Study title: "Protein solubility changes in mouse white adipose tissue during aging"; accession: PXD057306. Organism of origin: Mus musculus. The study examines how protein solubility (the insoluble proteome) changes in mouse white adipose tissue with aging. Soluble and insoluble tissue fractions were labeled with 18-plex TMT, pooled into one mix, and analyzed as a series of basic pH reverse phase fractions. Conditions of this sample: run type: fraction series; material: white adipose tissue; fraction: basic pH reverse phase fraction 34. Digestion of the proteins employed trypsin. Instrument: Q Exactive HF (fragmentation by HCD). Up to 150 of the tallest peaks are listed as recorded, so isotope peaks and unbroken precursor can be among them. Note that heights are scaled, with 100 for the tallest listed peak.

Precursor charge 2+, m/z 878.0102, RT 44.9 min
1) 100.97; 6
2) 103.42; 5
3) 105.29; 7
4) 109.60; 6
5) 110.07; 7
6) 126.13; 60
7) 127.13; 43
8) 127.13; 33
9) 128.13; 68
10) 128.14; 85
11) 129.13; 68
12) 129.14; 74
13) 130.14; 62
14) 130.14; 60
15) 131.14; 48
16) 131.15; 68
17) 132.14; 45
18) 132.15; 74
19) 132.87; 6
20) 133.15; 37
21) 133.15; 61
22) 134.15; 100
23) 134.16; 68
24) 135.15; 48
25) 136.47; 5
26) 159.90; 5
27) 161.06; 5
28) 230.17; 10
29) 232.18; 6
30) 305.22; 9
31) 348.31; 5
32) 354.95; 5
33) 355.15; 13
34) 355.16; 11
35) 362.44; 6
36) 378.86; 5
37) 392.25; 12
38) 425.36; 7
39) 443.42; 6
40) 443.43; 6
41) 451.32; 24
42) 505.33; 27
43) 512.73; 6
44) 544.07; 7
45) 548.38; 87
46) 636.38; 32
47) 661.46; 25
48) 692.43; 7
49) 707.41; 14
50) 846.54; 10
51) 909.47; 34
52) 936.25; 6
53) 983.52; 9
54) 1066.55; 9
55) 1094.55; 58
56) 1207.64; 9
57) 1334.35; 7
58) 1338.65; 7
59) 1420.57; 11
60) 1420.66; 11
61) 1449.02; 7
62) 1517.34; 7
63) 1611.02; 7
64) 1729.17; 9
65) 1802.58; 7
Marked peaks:
ion	m/z
y1	451.32
y2	548.38
y3	661.46
y5	846.54
b1	392.25
b2	505.33
b3	636.38
b4	707.41
b6	909.47
b8	1094.55
b9	1207.64
a8	1066.55
intact tag	305.22
tag reporter	126.13
tag reporter	127.13
tag reporter	127.13
tag reporter	128.13
tag reporter	128.14
tag reporter	129.13
tag reporter	129.14
tag reporter	130.14
tag reporter	130.14
tag reporter	131.14
tag reporter	131.15
tag reporter	132.14
tag reporter	132.15
tag reporter	133.15
tag reporter	133.15
tag reporter	134.15
tag reporter	134.16
tag reporter	135.15
Assignment: (tmtpro)-SLMASDGQLPK(tmtpro)
Est. probability: 99%
Also possible: none found
Modified residues: a TMTpro tag on the N-terminus and a TMTpro tag on K11
Elemental formula: C64[13C]14H133N15[15N]4O23S
Error: +9.4 ppm
Protein match: Sarcospan (Sspn, Q62147)
Position in protein: 205-215
Precursor neutral mass: 1754.006 Da
Stretches of unproven order: S5-D6, G7-Q8